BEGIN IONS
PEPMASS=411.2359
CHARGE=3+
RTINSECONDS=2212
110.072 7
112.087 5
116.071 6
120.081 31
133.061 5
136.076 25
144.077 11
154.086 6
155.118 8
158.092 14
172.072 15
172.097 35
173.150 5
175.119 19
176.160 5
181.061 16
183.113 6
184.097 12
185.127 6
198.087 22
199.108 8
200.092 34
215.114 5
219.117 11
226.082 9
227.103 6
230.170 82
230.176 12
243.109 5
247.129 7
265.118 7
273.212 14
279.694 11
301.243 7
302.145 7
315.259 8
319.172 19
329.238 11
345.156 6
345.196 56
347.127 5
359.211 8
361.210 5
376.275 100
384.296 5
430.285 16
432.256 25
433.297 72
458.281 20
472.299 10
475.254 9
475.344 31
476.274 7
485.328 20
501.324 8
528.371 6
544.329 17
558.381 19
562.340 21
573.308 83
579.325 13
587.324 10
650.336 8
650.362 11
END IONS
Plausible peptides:
  (tmt)-DIDPEGK(tmt), secure
PTMs: a TMT 6/10/11-plex tag on the N-terminus and a TMT 6/10/11-plex tag on K7
Elemental formula: C48[13C]8H92N10[15N]2O18
Monoisotopic mass: 1230.6862 Da
Mass error: -0.2 ppm
From protein: DNA-directed RNA polymerases I, II, and III subunit RPABC3 (POLR2H, P52434)
Protein positions: 14-20
Protein's organism: Homo sapiens
Fragment ions: y1 376.275, y2 433.297, y3 562.340, b1 345.196, b2 458.281, b3 573.308, y3-H2O 544.329, a2 430.285, tag ion 230.170

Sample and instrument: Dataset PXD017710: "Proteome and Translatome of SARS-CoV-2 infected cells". The sample was sourced from Homo sapiens. Sample details: run type: fraction series; material: cells; fraction: 2. Digestion was done with trypsin. Acquired on Q Exactive HF with HCD.